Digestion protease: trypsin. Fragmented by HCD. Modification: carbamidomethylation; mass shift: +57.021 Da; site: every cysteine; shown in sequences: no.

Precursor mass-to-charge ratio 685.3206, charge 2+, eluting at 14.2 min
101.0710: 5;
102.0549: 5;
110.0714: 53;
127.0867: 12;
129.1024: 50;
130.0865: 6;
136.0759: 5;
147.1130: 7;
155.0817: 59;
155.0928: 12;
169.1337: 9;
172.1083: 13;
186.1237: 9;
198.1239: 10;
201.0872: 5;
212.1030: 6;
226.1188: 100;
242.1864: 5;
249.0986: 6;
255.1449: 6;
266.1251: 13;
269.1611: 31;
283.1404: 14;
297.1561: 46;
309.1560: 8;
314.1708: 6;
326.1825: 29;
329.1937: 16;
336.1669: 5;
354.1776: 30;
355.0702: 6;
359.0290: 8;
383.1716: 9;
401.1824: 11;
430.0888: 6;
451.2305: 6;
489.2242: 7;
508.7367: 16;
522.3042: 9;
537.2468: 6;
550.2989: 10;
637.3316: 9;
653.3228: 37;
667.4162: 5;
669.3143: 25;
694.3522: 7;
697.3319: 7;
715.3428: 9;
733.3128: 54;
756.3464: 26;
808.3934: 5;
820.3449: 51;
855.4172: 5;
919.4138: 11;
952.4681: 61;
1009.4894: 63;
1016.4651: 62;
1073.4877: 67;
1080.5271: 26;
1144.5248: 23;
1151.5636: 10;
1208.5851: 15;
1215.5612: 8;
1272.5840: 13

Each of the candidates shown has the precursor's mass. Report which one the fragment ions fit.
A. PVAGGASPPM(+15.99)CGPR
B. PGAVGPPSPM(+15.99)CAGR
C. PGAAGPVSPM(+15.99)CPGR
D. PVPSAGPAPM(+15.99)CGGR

PGAAGPVSPM(+15.99)CPGR, choice C.

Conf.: 90%
Competing matches: PGAAGPVSP(+15.99)MCPGR, 10%
Labelled peaks (top candidate): 127.0867 = a2, 155.0817 = b2, 198.1239 = a3, 226.1188 = b3, 269.1611 = a4, 297.1561 = b4, 326.1825 = a5, 329.1937 = y3, 336.1669 = b5-H2O, 354.1776 = b5, 451.2305 = b6, 489.2242 = y4, 508.7367 = y9++, 522.3042 = a7, 537.2468 = y10++, 550.2989 = b7, 637.3316 = b8, 653.3228 = precursor-CH4SO++, 669.3143 = y6-CH4SO, 733.3128 = y6, 756.3464 = y7-CH4SO, 820.3449 = y7, 855.4172 = y8-CH4SO, 919.4138 = y8, 952.4681 = y9-CH4SO, 1009.4894 = y10-CH4SO, 1016.4651 = y9, 1073.4877 = y10, 1080.5271 = y11-CH4SO, 1144.5248 = y11, 1151.5636 = y12-CH4SO, 1208.5851 = y13-CH4SO, 1215.5612 = y12, 1272.5840 = y13